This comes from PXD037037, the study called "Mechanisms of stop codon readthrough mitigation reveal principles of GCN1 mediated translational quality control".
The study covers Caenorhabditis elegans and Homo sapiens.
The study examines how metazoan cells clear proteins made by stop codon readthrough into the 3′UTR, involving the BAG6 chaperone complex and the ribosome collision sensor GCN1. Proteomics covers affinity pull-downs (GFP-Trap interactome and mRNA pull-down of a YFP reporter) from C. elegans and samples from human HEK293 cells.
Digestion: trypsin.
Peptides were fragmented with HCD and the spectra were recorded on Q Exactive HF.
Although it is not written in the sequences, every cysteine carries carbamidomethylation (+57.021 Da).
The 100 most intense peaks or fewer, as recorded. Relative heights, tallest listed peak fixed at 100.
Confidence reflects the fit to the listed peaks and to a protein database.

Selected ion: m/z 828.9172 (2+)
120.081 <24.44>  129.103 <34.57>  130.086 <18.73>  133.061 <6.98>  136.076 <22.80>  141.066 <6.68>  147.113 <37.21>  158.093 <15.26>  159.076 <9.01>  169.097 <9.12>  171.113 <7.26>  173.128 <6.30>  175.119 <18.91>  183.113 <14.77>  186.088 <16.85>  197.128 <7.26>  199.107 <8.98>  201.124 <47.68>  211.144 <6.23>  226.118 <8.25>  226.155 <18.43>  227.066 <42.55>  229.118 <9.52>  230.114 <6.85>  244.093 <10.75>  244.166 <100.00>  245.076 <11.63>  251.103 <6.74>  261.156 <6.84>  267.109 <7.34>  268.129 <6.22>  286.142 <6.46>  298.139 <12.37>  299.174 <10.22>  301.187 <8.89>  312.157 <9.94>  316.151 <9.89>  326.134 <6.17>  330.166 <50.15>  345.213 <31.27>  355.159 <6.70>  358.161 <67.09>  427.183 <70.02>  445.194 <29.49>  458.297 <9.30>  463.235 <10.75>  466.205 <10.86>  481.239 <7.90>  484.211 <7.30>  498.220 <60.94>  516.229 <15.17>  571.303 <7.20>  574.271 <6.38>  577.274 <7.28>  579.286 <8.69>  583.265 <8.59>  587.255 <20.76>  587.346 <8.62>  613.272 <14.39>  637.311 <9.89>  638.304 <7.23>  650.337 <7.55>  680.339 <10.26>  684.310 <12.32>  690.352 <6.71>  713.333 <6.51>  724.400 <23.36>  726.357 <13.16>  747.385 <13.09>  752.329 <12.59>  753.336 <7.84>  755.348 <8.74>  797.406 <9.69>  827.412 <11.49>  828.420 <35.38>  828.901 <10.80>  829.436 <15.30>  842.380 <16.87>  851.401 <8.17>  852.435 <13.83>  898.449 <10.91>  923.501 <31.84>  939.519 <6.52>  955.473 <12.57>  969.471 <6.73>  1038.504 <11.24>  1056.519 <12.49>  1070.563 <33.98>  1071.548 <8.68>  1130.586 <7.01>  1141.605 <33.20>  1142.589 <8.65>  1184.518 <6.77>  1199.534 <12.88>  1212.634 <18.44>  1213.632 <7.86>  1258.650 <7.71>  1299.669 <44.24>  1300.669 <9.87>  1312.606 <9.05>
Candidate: (+42.01)-SDISAAFAQHEITPK (99%)
Modified residues: acetylation on the N-terminus | Chemical formula: C73H113N19O25 | Calculated monoisotopic mass: 1655.8155 Da | Share of listed intensity explained: 63% | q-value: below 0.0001 | Taxon: Caenorhabditis elegans
Identified fragments:
147.11 y1 +K
244.17 y2 +P
345.21 y3 +T
458.30 y4 +I
587.35 y5 +E
724.40 y6 +H
923.50 y8 +AQ
1070.56 y9 +F
1141.61 y10 +A
571.30 y10++
1212.63 y11 +A
1299.67 y12 +S
650.34 y12++
245.08 b2 +(+42.01)-SD
358.16 b3 +I
445.19 b4 +S
516.23 b5 +A
1199.53 b11
1312.61 b12 +I
129.10 y1-H2O
130.09 y1-NH3
226.16 y2-H2O
227.07 b2-H2O
427.18 b4-H2O
498.22 b5-H2O
330.17 a3
141.07 internal-SA-H2O
159.08 internal-SA
171.11 internal-TP-CO
173.13 internal-IS-CO
183.11 internal-IS-H2O
199.11 internal-TP
201.12 internal-IS
229.12 internal-DI
230.11 internal-SAA
267.11 internal-HE
298.14 internal-DIS-H2O
316.15 internal-DIS
466.21 internal-AQHE
481.24 internal-HEIT
120.08 imm F
1213.63 y11 M+1
1300.67 y12 M+1